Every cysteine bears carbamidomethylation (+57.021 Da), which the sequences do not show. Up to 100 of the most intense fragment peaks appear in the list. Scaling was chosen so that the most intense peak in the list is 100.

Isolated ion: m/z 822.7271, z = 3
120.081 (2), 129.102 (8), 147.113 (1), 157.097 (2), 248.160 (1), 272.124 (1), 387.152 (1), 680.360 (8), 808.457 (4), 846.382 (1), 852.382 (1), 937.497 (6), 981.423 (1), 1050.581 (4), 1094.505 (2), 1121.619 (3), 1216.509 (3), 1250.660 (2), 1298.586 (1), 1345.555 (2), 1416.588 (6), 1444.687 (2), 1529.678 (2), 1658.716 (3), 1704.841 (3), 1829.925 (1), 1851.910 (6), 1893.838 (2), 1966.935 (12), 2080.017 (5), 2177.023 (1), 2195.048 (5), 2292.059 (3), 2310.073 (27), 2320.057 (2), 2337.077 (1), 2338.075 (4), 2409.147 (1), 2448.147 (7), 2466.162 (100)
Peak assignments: no assignments
Peptide call: unknown
Observed mass: 2465.159 Da

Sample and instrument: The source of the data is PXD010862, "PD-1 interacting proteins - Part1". The sample originates from Mus musculus. Recorded for this sample: material: CD4+ effector T cells; extract: Strep-Tactin affinity purification of PD-1 complexes. Peptides were generated by digestion with trypsin. Acquisition instrument: Orbitrap Fusion Lumos. Note that fragments of known charge are reported as if singly charged.